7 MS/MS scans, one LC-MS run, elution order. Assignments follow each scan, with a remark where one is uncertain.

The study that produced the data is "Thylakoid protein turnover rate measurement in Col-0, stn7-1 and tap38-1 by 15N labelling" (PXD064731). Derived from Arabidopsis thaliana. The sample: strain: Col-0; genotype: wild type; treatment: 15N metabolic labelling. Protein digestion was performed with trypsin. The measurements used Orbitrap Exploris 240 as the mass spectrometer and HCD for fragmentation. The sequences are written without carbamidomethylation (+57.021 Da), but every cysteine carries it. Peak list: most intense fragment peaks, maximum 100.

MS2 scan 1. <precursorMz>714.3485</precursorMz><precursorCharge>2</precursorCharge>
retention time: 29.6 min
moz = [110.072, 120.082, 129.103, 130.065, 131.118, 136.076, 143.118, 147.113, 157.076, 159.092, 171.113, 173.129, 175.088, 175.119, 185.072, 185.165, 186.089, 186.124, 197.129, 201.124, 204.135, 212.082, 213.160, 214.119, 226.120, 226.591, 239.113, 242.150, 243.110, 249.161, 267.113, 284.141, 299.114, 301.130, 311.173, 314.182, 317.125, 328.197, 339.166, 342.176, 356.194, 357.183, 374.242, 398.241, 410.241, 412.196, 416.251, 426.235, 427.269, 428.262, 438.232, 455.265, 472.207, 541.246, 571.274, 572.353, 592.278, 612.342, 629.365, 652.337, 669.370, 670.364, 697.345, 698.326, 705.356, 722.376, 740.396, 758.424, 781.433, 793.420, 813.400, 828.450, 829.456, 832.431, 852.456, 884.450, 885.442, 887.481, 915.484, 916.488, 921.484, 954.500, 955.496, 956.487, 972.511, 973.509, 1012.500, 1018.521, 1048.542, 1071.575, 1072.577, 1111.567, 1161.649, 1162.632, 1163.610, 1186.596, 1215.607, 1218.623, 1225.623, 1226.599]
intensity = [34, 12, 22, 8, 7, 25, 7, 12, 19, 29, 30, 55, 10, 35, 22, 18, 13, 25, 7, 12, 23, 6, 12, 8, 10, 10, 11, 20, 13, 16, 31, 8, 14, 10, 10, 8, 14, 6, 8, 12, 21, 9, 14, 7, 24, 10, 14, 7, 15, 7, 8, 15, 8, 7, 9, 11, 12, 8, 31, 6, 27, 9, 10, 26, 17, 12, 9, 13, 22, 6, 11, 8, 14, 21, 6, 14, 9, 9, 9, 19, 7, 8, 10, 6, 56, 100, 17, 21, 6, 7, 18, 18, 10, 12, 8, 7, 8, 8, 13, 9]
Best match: W(ox)NVQAEIVHCR (75%); none of these (25%)
Measured neutral mass: 1426.682 Da
Ion assignments: 110.072: Imm-H, 159.092: Imm-W, 175.088: a1, 175.119: y1, 299.114: b2-H2O, 317.125: b2, 472.207: y3, 571.274: y4, 813.400: y6, 884.450: y7, 956.487: b8, 1012.500: y8, 1111.567: y9, 1225.623: y10

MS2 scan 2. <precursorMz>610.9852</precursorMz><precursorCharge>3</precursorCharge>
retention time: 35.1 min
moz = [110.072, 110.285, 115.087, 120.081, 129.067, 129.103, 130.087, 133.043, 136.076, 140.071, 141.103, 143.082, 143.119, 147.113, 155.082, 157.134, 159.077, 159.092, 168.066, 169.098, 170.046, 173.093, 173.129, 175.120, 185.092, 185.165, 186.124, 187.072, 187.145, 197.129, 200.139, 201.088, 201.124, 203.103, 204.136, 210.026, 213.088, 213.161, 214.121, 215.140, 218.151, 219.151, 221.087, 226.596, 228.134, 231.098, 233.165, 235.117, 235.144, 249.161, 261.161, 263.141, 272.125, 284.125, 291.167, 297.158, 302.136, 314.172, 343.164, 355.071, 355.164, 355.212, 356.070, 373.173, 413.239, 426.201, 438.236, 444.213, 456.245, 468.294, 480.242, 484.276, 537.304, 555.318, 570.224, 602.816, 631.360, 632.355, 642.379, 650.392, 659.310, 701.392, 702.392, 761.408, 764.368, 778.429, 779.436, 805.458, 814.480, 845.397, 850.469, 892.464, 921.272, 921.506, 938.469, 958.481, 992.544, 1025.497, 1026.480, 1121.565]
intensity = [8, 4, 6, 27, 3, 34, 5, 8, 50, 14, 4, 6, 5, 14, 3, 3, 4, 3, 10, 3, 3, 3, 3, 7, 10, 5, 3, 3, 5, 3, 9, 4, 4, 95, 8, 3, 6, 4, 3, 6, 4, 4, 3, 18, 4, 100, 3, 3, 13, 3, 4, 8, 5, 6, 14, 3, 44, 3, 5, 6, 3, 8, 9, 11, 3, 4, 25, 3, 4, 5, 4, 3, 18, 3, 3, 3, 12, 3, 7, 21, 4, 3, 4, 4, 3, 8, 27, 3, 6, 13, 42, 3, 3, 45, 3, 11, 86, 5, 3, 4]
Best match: KITELGYSCFYIHAK as its M+1 isotope (95%)
Molecular formula: C85H128N20O23S
Theoretical neutral mass: 1828.9182 Da
Matched intensity: 26%
Bonds covered: 9 of 14
Measured neutral mass: 1829.934 Da (M+1 peak)
Ion assignments: 110.072: Imm-H, 120.081: Imm-F, 129.103: y1-H2O, 130.087: y1-NH3, 133.043: Imm-C(cam), 136.076: Imm-Y, 147.113: y1, 200.139: y2-H2O, 201.124: y2-NH3, 218.151: y2, 228.134: b4-NH3(2+), 355.212: y3, 438.236: b8-NH3(2+), 468.294: y4, 631.360: y5, 642.379: b6, 761.408: y6-NH3, 778.429: y6, 779.436: y6 isotope, 805.458: b7, 892.464: b8, 938.469: y7, 1025.497: y8

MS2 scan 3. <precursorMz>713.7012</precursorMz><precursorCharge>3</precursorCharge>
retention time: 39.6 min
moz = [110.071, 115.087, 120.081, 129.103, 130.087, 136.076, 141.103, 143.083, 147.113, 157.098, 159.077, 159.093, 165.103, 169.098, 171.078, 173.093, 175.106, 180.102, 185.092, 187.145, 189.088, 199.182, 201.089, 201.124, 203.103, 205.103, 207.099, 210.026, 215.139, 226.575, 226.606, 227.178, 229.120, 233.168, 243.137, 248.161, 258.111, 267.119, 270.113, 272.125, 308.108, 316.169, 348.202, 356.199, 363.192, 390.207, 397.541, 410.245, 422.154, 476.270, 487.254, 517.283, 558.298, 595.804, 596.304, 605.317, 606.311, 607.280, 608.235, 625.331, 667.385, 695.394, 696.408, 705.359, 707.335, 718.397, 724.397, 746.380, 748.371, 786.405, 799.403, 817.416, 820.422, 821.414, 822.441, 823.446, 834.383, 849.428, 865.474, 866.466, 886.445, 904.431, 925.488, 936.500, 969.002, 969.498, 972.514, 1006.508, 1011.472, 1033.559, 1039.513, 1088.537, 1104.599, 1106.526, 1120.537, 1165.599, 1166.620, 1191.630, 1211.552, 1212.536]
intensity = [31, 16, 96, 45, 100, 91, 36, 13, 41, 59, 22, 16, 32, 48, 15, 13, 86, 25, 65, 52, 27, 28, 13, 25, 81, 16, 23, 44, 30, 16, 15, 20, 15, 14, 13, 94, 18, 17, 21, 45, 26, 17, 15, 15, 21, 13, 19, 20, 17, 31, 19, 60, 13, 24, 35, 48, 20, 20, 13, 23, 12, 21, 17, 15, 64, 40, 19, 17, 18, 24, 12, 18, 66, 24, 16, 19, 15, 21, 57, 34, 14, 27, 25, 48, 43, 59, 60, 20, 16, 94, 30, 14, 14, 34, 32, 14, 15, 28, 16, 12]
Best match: DLTVTVTRDTSN(deam)ASSKVDTK (25%); DLTVTVTR(cit)DTSNASSKVDTK (10%); none of these (65%)
Measured neutral mass: 2138.082 Da
Ion assignments, assuming the first: 129.103: y1-H2O, 130.087: y1-NH3, 147.113: y1, 173.093: y3-H2O(2+), 201.124: a2, 229.120: b2, 248.161: y2, 363.192: y3, 705.359: y13(2+), 1120.537: y11-H2O

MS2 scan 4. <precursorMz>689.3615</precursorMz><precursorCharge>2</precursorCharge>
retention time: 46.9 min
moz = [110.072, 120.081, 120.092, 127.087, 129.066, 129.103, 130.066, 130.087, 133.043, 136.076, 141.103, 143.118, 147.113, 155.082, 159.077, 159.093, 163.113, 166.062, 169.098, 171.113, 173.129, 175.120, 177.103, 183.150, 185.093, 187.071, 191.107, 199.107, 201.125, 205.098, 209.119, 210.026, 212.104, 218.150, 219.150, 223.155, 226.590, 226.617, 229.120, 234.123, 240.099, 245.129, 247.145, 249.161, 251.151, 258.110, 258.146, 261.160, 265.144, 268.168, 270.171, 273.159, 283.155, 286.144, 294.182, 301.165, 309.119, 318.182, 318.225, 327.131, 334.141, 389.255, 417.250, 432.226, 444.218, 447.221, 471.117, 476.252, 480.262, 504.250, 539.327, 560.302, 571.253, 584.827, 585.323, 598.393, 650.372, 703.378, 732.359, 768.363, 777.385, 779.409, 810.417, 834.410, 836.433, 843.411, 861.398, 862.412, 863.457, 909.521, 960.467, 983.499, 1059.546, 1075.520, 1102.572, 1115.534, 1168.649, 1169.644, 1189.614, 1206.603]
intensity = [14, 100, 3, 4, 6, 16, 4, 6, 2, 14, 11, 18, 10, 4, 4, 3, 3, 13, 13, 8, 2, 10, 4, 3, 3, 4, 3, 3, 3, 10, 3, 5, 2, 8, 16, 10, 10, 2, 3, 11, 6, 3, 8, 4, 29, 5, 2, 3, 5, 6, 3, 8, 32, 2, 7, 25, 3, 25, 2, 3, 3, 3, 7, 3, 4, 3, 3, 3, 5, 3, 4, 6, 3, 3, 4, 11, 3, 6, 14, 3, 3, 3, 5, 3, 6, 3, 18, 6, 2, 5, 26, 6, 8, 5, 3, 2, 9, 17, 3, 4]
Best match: GIFVVEGDLNDAK as its M+1 isotope (99%)
Molecular formula: C61H97N15O21
Theoretical neutral mass: 1375.6983 Da
Matched intensity: 36%
Bonds covered: 9 of 12
Measured neutral mass: 1376.708 Da (M+1 peak)
Ion assignments: 120.081: Imm-F, 129.103: y1-H2O, 130.087: y1-NH3, 143.118: a2, 147.113: y1, 171.113: b2, 201.125: y2-NH3, 218.150: y2, 318.182: b3, 389.255: a4, 417.250: b4, 447.221: y4, 560.302: y5, 732.359: y7, 861.398: y8, 960.467: y9, 1059.546: y10, 1206.603: y11

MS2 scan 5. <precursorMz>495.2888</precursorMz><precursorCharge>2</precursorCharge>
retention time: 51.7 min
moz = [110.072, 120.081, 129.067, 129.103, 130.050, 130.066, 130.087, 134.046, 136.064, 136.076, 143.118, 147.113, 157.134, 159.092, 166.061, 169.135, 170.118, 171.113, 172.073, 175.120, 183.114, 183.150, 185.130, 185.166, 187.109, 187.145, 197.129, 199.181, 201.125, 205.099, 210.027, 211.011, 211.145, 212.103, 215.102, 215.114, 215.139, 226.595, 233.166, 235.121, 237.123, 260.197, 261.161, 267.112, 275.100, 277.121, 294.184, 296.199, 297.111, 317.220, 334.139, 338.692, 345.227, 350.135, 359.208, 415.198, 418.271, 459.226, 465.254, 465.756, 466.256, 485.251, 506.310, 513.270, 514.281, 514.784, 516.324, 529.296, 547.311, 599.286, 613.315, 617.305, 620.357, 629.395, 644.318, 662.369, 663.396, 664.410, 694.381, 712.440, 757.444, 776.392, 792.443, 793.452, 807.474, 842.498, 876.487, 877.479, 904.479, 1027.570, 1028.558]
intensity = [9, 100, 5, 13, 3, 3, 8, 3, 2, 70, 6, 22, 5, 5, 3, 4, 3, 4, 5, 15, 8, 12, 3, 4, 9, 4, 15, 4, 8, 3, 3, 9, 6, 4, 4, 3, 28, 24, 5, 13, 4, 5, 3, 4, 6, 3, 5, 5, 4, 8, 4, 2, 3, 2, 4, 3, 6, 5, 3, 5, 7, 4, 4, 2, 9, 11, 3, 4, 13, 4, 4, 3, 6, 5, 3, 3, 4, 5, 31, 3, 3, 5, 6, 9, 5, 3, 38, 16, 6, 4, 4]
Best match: LS(-h2o)IFETGIK (85%); none of these (15%)
Molecular formula: C47H76N10O13
Theoretical neutral mass: 988.5593 Da
Matched intensity: 36%
Bonds covered: 8 of 8
Measured neutral mass: 988.563 Da
Ion assignments: 120.081: Imm-F, 129.103: y1-H2O, 130.087: y1-NH3, 147.113: y1, 183.114: b2, 201.125: y4-NH3(2+), 260.197: y2, 296.199: b3, 317.220: y3, 338.692: y6-H2O(2+), 418.271: y4, 459.226: int. S(-h2o)IFE, 529.296: y5-H2O, 547.311: y5, 694.381: y6, 876.487: y8

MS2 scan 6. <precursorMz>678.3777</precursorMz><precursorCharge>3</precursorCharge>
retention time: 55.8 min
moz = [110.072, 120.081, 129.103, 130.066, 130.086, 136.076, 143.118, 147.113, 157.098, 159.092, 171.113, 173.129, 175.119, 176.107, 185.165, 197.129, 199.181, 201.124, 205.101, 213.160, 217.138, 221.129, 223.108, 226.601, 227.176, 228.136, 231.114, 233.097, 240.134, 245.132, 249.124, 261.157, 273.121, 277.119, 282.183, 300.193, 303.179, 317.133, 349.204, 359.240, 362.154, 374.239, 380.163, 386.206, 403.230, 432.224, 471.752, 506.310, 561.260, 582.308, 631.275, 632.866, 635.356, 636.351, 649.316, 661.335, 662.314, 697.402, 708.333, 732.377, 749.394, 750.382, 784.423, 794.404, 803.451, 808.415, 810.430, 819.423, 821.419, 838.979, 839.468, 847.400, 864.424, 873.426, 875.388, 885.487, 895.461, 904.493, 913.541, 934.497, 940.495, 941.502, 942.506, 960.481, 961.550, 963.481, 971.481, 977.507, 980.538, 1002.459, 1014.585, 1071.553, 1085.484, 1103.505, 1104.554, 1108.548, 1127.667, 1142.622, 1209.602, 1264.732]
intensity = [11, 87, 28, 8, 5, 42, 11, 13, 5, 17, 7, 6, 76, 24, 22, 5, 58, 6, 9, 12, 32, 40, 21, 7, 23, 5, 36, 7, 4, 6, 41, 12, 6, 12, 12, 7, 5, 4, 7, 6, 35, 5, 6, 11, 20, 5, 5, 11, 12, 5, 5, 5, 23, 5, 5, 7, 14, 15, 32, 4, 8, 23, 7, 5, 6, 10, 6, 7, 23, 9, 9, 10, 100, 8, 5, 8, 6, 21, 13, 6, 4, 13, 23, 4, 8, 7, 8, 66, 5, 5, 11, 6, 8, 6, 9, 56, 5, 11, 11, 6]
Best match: VLKPGGYFVWTSPLTNPR as its M+1 isotope (50%); none of these (50%)
Measured neutral mass: 2032.111 Da (M+1 peak)
Ion assignments: 120.081: Imm-F, 136.076: Imm-Y, 159.092: Imm-W, 175.119: y1, 185.165: a2, 213.160: b2, 349.204: y6(2+), 697.402: y6, 732.377: y12-NH3(2+), 784.423: y7, 885.487: y8, 961.550: b9, 1071.553: y9

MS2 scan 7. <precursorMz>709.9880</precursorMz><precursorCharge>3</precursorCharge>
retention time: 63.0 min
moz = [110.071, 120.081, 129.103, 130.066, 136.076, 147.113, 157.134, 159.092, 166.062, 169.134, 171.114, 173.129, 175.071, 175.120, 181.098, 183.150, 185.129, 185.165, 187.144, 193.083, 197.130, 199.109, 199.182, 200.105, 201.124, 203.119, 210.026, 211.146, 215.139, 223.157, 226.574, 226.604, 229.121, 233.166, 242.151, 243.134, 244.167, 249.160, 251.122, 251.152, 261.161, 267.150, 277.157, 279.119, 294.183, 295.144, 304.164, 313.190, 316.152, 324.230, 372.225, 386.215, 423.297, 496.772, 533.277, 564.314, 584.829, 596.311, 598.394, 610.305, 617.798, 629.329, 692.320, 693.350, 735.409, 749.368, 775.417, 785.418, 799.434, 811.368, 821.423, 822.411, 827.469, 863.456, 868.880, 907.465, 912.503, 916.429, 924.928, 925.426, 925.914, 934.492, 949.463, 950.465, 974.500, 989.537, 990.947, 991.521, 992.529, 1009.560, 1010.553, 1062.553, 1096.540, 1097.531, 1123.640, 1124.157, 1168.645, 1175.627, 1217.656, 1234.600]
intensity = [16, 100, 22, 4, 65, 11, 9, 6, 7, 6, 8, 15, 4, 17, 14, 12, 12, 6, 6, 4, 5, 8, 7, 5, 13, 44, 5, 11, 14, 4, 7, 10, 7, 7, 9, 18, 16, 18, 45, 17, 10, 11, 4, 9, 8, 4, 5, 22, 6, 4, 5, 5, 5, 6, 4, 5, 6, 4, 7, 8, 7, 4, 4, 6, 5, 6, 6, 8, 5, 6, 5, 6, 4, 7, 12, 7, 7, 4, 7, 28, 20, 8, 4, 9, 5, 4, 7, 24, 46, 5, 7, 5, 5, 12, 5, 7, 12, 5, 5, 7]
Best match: FMLDEEEHFQEQ(deam)LFER (75%); FMLDEEEHFQ(deam)EQLFER (20%)
Measured neutral mass: 2126.942 Da
Ion assignments, assuming the first: 110.071: Imm-H, 120.081: Imm-F, 175.120: y1, 251.122: a2, 279.119: b2, 304.164: y2, 564.314: y4, 617.798: y9(2+), 693.350: y5, 811.368: y12(2+), 822.411: y6, 868.880: y13(2+), 916.429: y14-H2O(2+), 925.426: y14(2+), 950.465: y7, 990.947: y15(2+), 1097.531: y8, 1234.600: y9